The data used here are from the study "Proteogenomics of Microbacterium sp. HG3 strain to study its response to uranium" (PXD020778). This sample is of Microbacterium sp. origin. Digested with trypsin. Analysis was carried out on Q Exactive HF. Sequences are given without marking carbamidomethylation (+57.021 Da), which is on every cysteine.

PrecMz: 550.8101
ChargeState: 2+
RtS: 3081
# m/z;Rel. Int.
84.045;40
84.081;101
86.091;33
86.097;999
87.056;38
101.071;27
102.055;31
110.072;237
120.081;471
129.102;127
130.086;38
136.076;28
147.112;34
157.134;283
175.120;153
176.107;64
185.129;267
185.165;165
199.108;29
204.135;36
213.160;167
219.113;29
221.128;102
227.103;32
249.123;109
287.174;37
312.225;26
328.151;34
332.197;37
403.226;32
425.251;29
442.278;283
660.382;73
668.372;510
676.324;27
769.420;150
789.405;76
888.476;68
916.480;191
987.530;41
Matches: {"IAFTPEPGIR": 0.65, "LAFTPEPGIR": 0.30}
These differ only by I and L, which have the same mass.
Neutral mass: 1099.606 Da
Peak identities (first sequence):
imm. E-H2O 84.045
imm. L/I 86.097
imm. E 102.055
imm. F 120.081
a2 157.134
y1 175.120
b2 185.129
int(TP) 199.108
int(AF) 219.113
int(FT-CO) 221.128
int(PE) 227.103
int(FT) 249.123
int(TPE) 328.151
b3 332.197
y4-NH3 425.251
y4 442.278
y6 668.372
y7 769.420
y9 987.530